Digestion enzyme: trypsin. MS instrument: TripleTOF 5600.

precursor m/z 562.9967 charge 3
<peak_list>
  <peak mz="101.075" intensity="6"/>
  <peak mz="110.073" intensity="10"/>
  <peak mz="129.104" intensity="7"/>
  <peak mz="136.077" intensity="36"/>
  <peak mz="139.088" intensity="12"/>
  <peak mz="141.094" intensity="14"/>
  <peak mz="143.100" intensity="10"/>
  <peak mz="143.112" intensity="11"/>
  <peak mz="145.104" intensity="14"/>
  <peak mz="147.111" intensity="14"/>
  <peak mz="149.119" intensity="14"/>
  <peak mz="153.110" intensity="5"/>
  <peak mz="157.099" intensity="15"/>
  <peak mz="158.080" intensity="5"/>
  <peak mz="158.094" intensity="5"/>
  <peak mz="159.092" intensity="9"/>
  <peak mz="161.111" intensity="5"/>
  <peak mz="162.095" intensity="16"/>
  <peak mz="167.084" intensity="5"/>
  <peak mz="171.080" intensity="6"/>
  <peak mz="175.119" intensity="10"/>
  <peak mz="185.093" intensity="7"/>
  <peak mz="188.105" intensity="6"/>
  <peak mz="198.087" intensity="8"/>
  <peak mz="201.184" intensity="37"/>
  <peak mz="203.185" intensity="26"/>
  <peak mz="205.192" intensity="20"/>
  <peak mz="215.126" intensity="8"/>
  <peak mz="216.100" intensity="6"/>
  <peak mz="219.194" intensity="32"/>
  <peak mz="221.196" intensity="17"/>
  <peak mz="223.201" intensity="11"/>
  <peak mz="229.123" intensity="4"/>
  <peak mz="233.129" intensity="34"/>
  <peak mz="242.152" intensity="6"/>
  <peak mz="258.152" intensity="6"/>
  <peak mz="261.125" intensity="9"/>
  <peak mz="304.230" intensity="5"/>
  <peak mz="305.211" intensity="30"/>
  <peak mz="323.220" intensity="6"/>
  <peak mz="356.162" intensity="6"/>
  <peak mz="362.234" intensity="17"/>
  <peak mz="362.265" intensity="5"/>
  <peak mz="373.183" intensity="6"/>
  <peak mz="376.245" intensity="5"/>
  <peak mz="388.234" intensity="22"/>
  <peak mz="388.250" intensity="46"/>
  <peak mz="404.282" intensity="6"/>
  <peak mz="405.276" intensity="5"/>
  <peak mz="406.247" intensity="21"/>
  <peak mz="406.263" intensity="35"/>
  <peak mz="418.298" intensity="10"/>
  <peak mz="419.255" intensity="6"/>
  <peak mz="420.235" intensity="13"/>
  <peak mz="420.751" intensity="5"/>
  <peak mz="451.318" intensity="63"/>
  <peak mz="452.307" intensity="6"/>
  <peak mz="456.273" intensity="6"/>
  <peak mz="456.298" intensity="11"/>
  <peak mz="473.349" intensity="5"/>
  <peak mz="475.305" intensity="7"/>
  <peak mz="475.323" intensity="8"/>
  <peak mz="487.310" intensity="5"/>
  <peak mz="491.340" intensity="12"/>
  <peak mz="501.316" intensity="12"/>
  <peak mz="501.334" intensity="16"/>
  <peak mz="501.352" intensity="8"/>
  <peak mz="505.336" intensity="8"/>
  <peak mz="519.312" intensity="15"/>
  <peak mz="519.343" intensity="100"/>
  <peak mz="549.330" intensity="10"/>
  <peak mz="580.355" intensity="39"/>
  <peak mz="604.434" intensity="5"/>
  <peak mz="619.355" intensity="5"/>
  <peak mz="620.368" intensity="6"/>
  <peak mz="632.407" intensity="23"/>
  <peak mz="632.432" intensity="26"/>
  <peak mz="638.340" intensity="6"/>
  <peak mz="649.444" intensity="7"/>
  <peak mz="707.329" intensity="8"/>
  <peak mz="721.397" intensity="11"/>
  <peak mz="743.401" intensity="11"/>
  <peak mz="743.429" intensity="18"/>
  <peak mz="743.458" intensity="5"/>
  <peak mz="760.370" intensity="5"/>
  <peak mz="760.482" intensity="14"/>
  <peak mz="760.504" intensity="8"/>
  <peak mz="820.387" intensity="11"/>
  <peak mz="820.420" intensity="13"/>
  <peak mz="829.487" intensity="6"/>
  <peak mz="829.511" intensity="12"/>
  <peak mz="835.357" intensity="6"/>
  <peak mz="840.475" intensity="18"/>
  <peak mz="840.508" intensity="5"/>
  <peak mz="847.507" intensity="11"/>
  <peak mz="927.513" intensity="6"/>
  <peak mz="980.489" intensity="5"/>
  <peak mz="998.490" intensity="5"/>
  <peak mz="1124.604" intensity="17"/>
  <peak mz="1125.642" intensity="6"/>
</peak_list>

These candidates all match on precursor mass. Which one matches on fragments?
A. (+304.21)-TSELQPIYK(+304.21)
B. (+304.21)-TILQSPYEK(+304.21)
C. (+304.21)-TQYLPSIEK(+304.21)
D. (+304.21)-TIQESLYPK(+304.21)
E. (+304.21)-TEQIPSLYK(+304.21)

The answer is (+304.21)-TILQSPYEK(+304.21), option B. Match counts for b and y ions: 2 for A, 10 for B, 3 for C, 4 for D and 3 for E.

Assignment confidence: near certain, 99%
Peaks accounted for:
y1 451.318
y2 580.355
y3 743.429
y4 840.475
y5 927.513
b1 406.263
b2 519.343
b3 632.432
b4 760.482
b5 847.507
b2-H2O 501.334
b4-NH3 743.458
b5-H2O 829.511
a2 491.340
a3 604.434
Y immonium 136.077
intact tag 305.211